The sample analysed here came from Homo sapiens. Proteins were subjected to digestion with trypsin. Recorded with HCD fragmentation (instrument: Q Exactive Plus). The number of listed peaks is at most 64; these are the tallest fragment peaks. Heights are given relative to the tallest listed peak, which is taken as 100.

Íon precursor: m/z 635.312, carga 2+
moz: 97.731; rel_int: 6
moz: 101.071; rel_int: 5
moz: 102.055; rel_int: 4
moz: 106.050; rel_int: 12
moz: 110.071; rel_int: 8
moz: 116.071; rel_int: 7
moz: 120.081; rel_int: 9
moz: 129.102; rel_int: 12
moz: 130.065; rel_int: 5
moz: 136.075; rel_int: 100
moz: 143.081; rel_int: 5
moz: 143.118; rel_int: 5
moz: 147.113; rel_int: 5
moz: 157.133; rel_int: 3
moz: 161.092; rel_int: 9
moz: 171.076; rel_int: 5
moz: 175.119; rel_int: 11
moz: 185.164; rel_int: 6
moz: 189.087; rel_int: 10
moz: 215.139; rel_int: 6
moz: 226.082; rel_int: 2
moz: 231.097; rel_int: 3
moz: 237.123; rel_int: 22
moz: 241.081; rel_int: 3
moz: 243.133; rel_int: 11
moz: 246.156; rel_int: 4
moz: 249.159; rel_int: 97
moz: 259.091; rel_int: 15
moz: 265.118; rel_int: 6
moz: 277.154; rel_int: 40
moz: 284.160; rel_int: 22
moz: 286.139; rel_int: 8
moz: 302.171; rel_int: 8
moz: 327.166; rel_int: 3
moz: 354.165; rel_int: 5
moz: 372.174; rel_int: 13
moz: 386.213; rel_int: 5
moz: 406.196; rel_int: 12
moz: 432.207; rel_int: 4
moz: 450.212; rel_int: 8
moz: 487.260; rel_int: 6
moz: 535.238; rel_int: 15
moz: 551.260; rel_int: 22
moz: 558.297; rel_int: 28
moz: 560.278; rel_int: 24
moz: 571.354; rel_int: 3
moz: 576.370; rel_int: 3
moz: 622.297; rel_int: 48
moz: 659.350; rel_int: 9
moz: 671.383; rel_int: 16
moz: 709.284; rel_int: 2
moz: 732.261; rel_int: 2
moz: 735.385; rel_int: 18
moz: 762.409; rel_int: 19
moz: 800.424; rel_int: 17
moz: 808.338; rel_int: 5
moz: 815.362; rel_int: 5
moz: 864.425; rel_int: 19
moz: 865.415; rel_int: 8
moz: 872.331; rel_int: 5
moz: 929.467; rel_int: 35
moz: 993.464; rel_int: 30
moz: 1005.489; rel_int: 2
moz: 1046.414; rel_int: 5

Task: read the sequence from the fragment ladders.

Precursor at m/z 635.312 and 2+, hence neutral mass 1268.609 Da.

y series, C-terminal residue first, counted from water plus a proton (19.018):
y1 175.119: +156.101 = R
y3 450.212: +275.093 = possibly M(+15.99) + Q
y4 551.260: +101.048 = T
y5 622.297: +71.037 = A
y6 735.385: +113.088 = L/I
y7 864.425: +129.040 = E
y8 993.464: +129.039 = E
Step from the final y ion to the whole peptide (MH+): 276.15 = possibly L/I + Y

In the b series, reading runs from the N-terminus and begins at a proton (1.007):
b2 277.154: +276.147 = possibly L/I + Y
b3 406.196: +129.042 = E
b4 535.238: +129.042 = E

What the steps support is [gap 276.147]EELAT[gap 275.093]R; they leave the rest open. Read L as L or I.

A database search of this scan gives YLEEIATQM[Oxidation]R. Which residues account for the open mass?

The gap of 276.147 is YL, calculated 276.147.
The gap of 275.093 is QM[Oxidation], calculated 275.094.
The whole peptide comes to 1268.607 Da, against 1268.609 measured.

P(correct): 99%
Peak labels:
* 136.075 = Imm-Y
* 249.159 = a2
* 622.297 = y5
* 277.154 = b2
* 929.467 = y8-CH4SO
* 993.464 = y8
* 558.297 = y5-CH4SO
* 551.260 = y4
* 864.425 = y7
* 735.385 = y6
* 800.424 = y7-CH4SO
* 671.383 = y6-CH4SO
* 259.091 = int(EE)
* 535.238 = b4
* 372.174 = int(LEE)
* 406.196 = b3
* 243.133 = int(LE)
* 175.119 = y1
* 450.212 = y3
* 487.260 = y4-CH4SO
* 215.139 = int(LE-CO)
* 354.165 = int(LEE-H2O)
* 101.071 = Imm-Q
* 386.213 = y3-CH4SO
* 102.055 = Imm-E
* 231.097 = int(EE-CO)
* 241.081 = int(EE-H2O)